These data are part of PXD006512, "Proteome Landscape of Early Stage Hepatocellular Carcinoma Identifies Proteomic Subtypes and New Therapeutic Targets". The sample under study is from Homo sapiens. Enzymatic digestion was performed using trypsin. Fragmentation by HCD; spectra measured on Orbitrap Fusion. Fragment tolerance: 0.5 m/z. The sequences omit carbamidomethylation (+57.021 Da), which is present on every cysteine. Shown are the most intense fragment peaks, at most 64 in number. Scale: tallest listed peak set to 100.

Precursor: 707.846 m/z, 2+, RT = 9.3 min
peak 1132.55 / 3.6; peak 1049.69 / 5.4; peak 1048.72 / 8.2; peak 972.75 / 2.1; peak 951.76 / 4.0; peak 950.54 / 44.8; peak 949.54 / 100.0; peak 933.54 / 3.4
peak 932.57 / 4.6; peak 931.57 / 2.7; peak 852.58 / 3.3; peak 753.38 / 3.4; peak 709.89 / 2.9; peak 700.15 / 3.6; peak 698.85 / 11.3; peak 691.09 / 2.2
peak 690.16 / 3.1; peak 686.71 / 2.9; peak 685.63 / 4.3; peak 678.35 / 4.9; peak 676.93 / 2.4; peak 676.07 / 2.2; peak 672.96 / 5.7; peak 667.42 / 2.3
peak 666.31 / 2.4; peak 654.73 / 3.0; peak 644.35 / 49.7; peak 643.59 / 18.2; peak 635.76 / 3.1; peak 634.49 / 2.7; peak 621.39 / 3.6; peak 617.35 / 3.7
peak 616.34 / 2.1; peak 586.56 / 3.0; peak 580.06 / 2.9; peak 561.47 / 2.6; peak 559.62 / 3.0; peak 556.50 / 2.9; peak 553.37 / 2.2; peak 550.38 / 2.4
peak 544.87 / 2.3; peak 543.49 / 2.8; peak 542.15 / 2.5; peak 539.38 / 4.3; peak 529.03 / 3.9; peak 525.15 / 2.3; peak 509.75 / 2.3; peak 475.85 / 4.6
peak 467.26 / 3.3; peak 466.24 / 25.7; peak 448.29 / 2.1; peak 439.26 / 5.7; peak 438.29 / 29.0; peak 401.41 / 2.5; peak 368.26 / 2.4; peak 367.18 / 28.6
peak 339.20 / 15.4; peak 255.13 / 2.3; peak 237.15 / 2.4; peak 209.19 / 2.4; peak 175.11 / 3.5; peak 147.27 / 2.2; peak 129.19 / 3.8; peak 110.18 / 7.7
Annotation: 110.18 -> imm H, 175.11 -> y1, 255.13 -> y2-NH3, 339.20 -> a4, 367.18 -> b4, 368.26 -> b4 13C, 438.29 -> a5, 448.29 -> b5-H2O, 466.24 -> b5, 467.26 -> b5 13C, 644.35 -> b7-H2O, 666.31 -> y5, 698.85 -> p-H2O(2+), 753.38 -> y6, 852.58 -> y7, 931.57 -> y8-H2O, 932.57 -> y8-NH3, 933.54 -> y8-NH3 13C, 949.54 -> y8, 950.54 -> y8 13C, 1048.72 -> y9, 1049.69 -> y9 13C
Proposed peptide: GGDHVPVSHEQPR, 99%
Formula: C59H91N21O20
Bonds covered: 6 of 12
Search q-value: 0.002
Protein match: Solute carrier family 38 member 10 (SLC38A10, Q9HBR0)
Protein's organism: Homo sapiens
Precursor neutral mass: 1413.677 Da
Order not shown by the fragments: G1-H4, H9-P12